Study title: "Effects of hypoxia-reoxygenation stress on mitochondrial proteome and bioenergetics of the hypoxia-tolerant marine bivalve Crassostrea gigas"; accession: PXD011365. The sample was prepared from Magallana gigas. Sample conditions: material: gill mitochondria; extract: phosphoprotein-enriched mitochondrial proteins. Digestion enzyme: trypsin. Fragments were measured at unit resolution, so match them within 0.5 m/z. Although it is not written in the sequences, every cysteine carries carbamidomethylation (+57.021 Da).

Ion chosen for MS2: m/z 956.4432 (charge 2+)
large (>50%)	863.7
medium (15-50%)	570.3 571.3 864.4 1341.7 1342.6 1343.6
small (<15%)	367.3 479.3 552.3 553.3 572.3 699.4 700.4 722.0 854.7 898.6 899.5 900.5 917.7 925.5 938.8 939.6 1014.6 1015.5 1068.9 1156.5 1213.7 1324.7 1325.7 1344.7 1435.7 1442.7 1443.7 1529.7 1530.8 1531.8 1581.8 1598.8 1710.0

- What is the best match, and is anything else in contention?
  GEPVSTPTEDSLEPGPDGK (99%)

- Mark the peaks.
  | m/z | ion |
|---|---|
| 570.3 | y6 |
| 699.4 | y7 |
| 899.5 | y9 |
| 1014.6 | y10 |
| 1341.7 | y13 |
| 1442.7 | y14 |
| 722.0 | y14^2+ |
| 1529.7 | y15 |
| 863.7 | y17^2+ |
| 571.3 | b6 |
| 898.6 | b9 |
| 1213.7 | b12 |
| 1342.6 | b13 |
| 552.3 | y6-H2O |
| 700.4 | y7 iso1 |
| 1015.5 | y10 iso1 |
| 1343.6 | b13 iso1 |
| 1443.7 | y14 iso1 |
| 1530.8 | y15 iso1 |

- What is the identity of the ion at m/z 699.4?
  You are looking at y7 at m/z 699.4, which corresponds to the last 7 residues (EPGPDGK), charge 1+.

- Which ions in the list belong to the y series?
  y6, y7, y9, y10, y13, y14, y15 and y17.

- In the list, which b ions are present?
  b6, b9, b12 and b13.